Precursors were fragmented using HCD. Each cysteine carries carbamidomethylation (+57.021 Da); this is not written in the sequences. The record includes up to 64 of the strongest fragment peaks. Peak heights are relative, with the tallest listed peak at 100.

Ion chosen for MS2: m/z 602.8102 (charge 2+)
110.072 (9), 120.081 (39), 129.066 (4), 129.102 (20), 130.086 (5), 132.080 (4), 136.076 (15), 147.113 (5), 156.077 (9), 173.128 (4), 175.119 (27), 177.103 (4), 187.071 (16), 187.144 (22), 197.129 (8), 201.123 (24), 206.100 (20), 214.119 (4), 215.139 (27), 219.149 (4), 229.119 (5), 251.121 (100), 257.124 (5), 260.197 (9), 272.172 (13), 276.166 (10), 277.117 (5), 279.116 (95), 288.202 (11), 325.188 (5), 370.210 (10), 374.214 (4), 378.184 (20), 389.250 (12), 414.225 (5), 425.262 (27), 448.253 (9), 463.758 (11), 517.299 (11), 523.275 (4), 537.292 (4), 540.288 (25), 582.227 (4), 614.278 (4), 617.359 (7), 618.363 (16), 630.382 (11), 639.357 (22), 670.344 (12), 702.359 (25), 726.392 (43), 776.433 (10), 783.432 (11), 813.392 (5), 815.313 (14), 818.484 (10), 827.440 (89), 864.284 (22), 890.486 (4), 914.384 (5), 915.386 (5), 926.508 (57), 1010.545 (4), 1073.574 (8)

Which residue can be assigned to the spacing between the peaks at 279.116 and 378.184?
The observed gap, 99.068, agrees with the residue mass of valine (V), 99.068.

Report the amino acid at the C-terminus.
Arginine, written R.

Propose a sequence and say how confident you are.
  MFVTSVDHLR	99%

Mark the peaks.
110.072 → imm. H
120.081 → imm. F
173.128 → internal-VT-28
175.119 → y1
201.123 → internal-VT
251.121 → a2
279.116 → b2
288.202 → y2
378.184 → b3
414.225 → y7^2
425.262 → y3
463.758 → y8^2
537.292 → y9^2
540.288 → y4
639.357 → y5
726.392 → y6
827.440 → y7
926.508 → y8
1073.574 → y9